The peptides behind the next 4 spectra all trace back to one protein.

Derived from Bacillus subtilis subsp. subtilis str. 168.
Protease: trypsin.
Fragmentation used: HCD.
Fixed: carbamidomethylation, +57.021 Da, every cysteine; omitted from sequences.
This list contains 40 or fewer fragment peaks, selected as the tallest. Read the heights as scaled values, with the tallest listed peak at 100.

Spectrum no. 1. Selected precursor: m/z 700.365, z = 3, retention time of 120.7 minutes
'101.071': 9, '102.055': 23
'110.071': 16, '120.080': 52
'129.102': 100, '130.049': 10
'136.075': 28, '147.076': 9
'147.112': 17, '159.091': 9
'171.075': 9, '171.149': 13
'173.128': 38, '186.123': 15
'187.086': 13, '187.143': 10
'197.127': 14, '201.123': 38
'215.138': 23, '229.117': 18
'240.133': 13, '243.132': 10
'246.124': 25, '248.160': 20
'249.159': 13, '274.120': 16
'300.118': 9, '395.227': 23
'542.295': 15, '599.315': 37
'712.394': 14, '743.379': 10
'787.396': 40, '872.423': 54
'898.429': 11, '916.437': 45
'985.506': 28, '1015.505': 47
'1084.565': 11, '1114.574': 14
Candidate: SWGKQGVEIVVESTGFFTK
Certainty: secure
Explained peaks:
101.071 immonium Q
102.055 immonium E
120.080 immonium F
129.102 y1-18
147.112 y1
159.091 immonium W
186.123 int GK
201.123 int VE-28
215.138 int EI-28
229.117 int VE
243.132 int EI
246.124 a2
248.160 y2
274.120 b2
395.227 y3
542.295 y4
599.315 y5
743.379 b7
787.396 y7
872.423 b8
898.429 y8-18
916.437 y8
985.506 b9
1015.505 y9
1084.565 b10
1114.574 y10

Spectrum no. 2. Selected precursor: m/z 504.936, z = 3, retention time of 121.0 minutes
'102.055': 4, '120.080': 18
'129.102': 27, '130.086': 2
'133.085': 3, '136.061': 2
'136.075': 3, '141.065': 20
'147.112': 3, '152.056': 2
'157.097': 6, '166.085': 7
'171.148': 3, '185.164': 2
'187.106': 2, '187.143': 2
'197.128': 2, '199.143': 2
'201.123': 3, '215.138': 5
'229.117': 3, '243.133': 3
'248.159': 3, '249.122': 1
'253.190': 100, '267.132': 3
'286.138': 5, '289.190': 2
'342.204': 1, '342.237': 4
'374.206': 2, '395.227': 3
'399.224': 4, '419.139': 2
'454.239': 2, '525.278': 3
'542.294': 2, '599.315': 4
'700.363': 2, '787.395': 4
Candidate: GVEIVVESTGFFTK
Certainty: secure
Explained peaks:
102.055 immonium E
120.080 immonium F
129.102 a2
130.086 y1-17
147.112 y1
157.097 b2
248.159 y2
286.138 b3
395.227 y3
399.224 b4
542.294 y4
599.315 y5
700.363 y6
787.395 y7

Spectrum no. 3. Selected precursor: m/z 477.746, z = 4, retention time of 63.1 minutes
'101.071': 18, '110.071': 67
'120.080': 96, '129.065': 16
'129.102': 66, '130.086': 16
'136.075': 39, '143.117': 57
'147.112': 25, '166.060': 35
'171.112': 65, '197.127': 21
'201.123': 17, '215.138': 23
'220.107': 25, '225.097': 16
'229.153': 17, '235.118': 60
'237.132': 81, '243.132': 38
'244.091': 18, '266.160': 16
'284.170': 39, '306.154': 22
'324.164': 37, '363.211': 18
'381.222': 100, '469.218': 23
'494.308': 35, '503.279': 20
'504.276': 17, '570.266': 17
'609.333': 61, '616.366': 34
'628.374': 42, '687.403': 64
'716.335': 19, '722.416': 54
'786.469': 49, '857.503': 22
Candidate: VHSYTNDQQILDLPHK
Certainty: secure
Explained peaks:
101.071 immonium Q
110.071 immonium H
129.102 y1-18
130.086 y1-17
136.075 immonium Y
147.112 y1
225.097 int HS
235.118 int PH
237.132 b2
244.091 int DQ
266.160 y2-18
284.170 y2
306.154 b3-18
324.164 b3
363.211 y3-18
381.222 y3
469.218 b4-18
494.308 y4
570.266 b5-18
609.333 y5
722.416 y6

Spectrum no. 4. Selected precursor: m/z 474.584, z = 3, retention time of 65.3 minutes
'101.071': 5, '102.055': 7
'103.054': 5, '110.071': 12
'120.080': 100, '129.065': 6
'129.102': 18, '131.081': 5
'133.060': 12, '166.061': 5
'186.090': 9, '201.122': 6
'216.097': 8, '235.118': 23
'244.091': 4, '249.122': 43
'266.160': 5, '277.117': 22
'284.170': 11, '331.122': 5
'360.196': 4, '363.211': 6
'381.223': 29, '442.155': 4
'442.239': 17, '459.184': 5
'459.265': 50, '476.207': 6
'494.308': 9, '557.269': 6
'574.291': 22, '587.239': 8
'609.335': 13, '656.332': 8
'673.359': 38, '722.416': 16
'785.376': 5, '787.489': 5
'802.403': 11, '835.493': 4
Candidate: TNDQQILDLPHK
Certainty: secure
Explained peaks:
101.071 immonium Q
110.071 immonium H
129.102 y1-18
216.097 b2
266.160 y2-18
284.170 y2
331.122 b3
363.211 y3-18
381.223 y3
442.155 b4-17
459.184 b4
494.308 y4
587.239 b5
609.335 y5
722.416 y6
835.493 y7

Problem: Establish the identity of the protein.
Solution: Glyceraldehyde-3-phosphate dehydrogenase 1 (gapA, P09124).

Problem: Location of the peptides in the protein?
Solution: SWGKQGVEIVVESTGFFTK (84-102), GVEIVVESTGFFTK (89-102), VHSYTNDQQILDLPHK (178-193), TNDQQILDLPHK (182-193).

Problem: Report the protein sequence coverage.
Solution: Coverage = 35/335 residues = 10%.